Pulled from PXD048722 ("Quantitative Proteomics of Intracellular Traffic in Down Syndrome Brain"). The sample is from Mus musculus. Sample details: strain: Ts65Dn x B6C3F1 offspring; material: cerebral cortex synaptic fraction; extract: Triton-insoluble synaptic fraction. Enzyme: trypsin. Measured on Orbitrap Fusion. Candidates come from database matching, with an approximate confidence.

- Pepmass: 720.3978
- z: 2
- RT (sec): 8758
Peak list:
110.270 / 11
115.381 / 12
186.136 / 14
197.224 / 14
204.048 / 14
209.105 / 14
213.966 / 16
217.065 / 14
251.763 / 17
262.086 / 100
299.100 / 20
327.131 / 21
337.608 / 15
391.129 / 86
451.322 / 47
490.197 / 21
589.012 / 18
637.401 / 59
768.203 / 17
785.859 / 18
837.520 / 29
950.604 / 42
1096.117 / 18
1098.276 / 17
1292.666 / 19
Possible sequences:
* M(+15.99)NEVISLWK(+304.21), probability 99%
Calculated monoisotopic mass: 1438.7815 Da
Precursor error: -0.3 ppm
Share of listed intensity explained: 60%
Source protein: Spectrin alpha chain, non-erythrocytic 1 (Sptan1, P16546)
Residues: 653-661
Organism: Mus musculus
Fragment assignments:
262.086  b(2)
327.131  b(3)-64
391.129  b(3)
451.322  y(1)
490.197  b(4)
637.401  y(2)
837.520  y(4)
950.604  y(5)